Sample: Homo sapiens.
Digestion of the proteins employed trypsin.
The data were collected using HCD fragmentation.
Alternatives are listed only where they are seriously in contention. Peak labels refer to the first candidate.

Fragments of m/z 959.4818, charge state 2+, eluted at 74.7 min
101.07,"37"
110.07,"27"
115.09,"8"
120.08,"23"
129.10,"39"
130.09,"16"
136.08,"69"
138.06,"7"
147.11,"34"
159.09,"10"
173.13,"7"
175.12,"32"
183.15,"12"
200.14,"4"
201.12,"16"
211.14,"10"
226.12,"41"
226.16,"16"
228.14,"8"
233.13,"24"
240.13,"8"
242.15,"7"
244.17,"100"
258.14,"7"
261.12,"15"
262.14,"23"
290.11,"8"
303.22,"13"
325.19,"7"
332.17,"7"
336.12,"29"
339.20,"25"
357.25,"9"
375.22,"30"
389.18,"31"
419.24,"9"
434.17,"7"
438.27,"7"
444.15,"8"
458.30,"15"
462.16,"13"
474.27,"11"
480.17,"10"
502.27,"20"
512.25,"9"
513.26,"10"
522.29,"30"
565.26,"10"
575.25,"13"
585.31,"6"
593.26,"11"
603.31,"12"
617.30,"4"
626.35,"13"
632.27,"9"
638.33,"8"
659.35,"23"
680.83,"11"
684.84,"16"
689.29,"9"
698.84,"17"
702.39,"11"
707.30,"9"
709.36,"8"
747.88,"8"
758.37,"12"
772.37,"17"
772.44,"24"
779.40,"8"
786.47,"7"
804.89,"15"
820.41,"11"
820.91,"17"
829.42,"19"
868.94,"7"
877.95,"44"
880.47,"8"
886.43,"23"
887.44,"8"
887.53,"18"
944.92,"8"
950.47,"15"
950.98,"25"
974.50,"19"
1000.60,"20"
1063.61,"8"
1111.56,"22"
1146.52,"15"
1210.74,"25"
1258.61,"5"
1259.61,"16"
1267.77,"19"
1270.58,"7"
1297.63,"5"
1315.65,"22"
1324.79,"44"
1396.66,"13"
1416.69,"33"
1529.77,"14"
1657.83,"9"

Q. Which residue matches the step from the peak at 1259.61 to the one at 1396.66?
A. The gap amounts to 137.05; the matching residue is histidine (H) at residue mass 137.06.

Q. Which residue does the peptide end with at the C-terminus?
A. Lysine (K).

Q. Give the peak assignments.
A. immonium Q 101.07, immonium H 110.07, immonium F 120.08, y1-H2O 129.10, y1-NH3 130.09, immonium Y 136.08, y1 147.11, int PQ 226.12, a2 233.13, int QL 242.15, b2 261.12, y2 262.14, int PQL 339.20, y3 375.22, b3 389.18, a4 474.27, b4 502.27, y4 522.29, b5-H2O 585.31, b5 603.31, y5 659.35, b12 2+ 698.84, b13 2+ 772.37, y6 772.44, y14-NH3 2+ 820.91, y14 2+ 829.42, y15-H2O 2+ 868.94, y15 2+ 877.95, b15 2+ 886.43, parent-H2O 2+ 950.47, parent-H2O 2+ M+1 950.98, y8 974.50, y9 1111.56, b10 1146.52, y10 1258.61, b11 1259.61, y11-H2O 1297.63, y11 1315.65, b12 1396.66, y12 1416.69, y13 1529.77, y14 1657.83

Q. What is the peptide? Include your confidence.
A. YPQLTGFHSDLHFLDK, secure

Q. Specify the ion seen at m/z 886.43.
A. m/z 886.43: b15 2+, the first 15 residues (YPQLTGFHSDLHFLD), charge 2+.

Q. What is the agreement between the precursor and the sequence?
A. Error +3.6 ppm vs. calculated m/z 959.4783.

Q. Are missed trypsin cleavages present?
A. Missed sites: 0.

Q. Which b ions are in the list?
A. b2, b3, b4, b5, b10, b11, b12, b13 and b15.